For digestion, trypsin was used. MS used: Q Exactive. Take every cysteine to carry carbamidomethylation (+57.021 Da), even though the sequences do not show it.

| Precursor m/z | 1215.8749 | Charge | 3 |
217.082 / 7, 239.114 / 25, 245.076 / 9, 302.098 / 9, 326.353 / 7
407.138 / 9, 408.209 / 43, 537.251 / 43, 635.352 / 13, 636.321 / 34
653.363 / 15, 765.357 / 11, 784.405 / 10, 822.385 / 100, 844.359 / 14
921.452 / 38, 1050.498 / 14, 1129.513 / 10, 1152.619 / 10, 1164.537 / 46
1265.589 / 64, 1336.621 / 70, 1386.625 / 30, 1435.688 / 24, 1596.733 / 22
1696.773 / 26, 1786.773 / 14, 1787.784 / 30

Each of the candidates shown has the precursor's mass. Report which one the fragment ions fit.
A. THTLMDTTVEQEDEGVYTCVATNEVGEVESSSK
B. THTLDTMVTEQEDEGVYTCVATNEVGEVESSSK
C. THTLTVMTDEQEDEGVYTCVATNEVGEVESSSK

Candidate C: THTLTVMTDEQEDEGVYTCVATNEVGEVESSSK.

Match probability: 0.99
Interpreted peaks:
| m/z | ion |
|---|---|
| 217.082 | internal-TD |
| 239.114 | b2 |
| 245.076 | internal-DE |
| 302.098 | internal-DEG |
| 408.209 | y4 |
| 537.251 | y5 |
| 635.352 | b6-H2O |
| 636.321 | y6 |
| 653.363 | b6 |
| 765.357 | y7 |
| 784.405 | b7 |
| 822.385 | y8 |
| 844.359 | b15^2+ |
| 921.452 | y9 |
| 1050.498 | y10 |
| 1129.513 | b10 |
| 1164.537 | y11 |
| 1265.589 | y12 |
| 1336.621 | y13 |
| 1386.625 | b12 |
| 1435.688 | y14 |
| 1696.773 | y16 |
| 1786.773 | b16 |